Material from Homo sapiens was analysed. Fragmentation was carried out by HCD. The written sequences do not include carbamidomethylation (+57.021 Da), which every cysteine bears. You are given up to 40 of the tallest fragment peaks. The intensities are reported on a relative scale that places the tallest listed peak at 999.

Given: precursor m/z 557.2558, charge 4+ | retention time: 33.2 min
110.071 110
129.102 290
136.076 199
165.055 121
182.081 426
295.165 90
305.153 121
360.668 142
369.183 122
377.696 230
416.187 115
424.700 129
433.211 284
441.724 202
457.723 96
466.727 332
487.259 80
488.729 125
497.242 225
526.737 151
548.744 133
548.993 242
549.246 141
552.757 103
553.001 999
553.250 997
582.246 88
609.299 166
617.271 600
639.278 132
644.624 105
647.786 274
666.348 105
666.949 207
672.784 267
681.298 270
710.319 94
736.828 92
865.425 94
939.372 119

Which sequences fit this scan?
#1 VKHEDQQQGEDEHQDKIY: high, 99%

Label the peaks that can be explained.
precursor-NH3++++ (553.001), precursor-NH3++++ 13C (553.250), y10++ (617.271), y1 (182.081), y7++ (466.727), b7++ (433.211), b11++ (647.786), y11++ (681.298), y11-NH3++ (672.784), b8++ (497.242), y16+++ (666.949), imm(Y) (136.076), b5 (609.299), b6-NH3++ (360.668), b11-NH3++ (639.278), b7-NH3++ (424.700), b8-NH3++ (488.729), b6++ (369.183), b5++ (305.153), imm(H) (110.071), y5 (666.348), b16+++ (644.624), precursor-H2O++++ (552.757), y7-H2O++ (457.723), b7 (865.425), y2 (295.165)

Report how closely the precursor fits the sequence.
Calculated m/z 557.2569 implies an error of -2.0 ppm.

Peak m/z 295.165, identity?
The peak at m/z 295.165 is assigned to y2, which represents the last 2 residues (IY), charge 1+.